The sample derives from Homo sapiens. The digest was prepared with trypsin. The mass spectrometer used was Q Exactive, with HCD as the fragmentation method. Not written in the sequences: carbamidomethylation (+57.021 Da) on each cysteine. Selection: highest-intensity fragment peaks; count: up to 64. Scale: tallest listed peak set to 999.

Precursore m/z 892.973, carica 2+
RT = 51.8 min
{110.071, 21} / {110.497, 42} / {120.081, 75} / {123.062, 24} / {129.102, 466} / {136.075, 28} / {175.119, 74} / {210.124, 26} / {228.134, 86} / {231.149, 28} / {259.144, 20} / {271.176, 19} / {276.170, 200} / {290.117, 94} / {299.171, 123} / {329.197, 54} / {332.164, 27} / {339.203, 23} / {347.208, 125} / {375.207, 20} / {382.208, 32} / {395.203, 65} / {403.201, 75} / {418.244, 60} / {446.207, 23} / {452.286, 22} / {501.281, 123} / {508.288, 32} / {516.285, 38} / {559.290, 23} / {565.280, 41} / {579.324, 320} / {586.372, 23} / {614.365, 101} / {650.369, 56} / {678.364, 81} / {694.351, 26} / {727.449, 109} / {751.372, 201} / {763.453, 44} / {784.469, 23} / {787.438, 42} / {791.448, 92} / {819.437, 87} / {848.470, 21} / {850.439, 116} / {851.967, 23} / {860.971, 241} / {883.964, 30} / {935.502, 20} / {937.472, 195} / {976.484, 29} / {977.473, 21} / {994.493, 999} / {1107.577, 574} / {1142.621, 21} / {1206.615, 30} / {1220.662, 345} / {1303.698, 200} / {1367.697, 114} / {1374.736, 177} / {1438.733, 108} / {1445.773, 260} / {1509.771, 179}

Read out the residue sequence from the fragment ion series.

The 2+ precursor at m/z 892.973 corresponds to a neutral mass of 1783.931 Da.

From a start of water plus a proton (19.018), the y ions read from the C-terminal end:
y1 175.119: +156.101 = R
y3 395.203: +220.084 = tentatively G + Y, order unknown
y4 508.288: +113.085 = L/I
y5 579.324: +71.036 = A
y6 694.351: +115.027 = D
y7 751.372: +57.021 = G
y8 850.439: +99.067 = V
y9 937.472: +87.033 = S
y10 994.493: +57.021 = G
y11 1107.577: +113.084 = L/I
y12 1220.662: +113.085 = L/I
y13 1367.697: +147.035 = M(+15.99)
y14 1438.733: +71.036 = A
y15 1509.771: +71.038 = A
From the final y ion to the whole peptide (MH+): 275.17 = tentatively F + K, order unknown

Start at 1.007 (a proton) and follow the b series from the N-terminus:
b2 276.170: +275.163 = tentatively F + K, order unknown
b3 347.208: +71.038 = A
b4 418.244: +71.036 = A
b5 565.280: +147.036 = M(+15.99)
b6 678.364: +113.084 = L/I
b7 791.448: +113.084 = L/I
b8 848.470: +57.022 = G
b9 935.502: +87.032 = S
b? 1206.615: +271.113 = tentatively D + R, order unknown

Putting the steps together: <275.163>AAM(+15.99)LLGSVGDAL<220.084>R. This is not a full sequence. L is written for L/I.

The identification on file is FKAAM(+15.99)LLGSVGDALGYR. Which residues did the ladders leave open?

FK accounts for the 275.163 gap (calc. 275.163).
GY accounts for the 220.084 gap (calc. 220.085).
Its calculated mass is 1783.929 Da, and the precursor gives 1783.931.

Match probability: 99%
Peaks accounted for:
  120.081 imm F
  136.075 imm Y
  175.119 y1
  259.144 b2-NH3
  271.176 int. KAA
  276.170 b2
  290.117 int. AAM(+15.99)
  329.197 b3-H2O
  332.164 int. AM(+15.99)L
  347.208 b3
  395.203 y3
  403.201 int. AAM(+15.99)L
  418.244 b4
  501.281 b5-CH4SO
  508.288 y4
  565.280 b5
  579.324 y5
  614.365 b6-CH4SO
  650.369 a6
  678.364 b6
  694.351 y6
  727.449 b7-CH4SO
  751.372 y7
  763.453 a7
  784.469 b8-CH4SO
  787.438 y16-CH4SO(2+)
  791.448 b7
  819.437 y16(2+)
  848.470 b8
  850.439 y8
  860.971 prec-CH4SO(2+)
  883.964 prec-H2O(2+)
  935.502 b9
  937.472 y9
  976.484 y10-H2O
  977.473 y10-NH3
  994.493 y10
  1107.577 y11
  1142.621 b12-CH4SO
  1206.615 b12
  1220.662 y12
  1303.698 y13-CH4SO
  1367.697 y13
  1374.736 y14-CH4SO
  1438.733 y14
  1445.773 y15-CH4SO
  1509.771 y15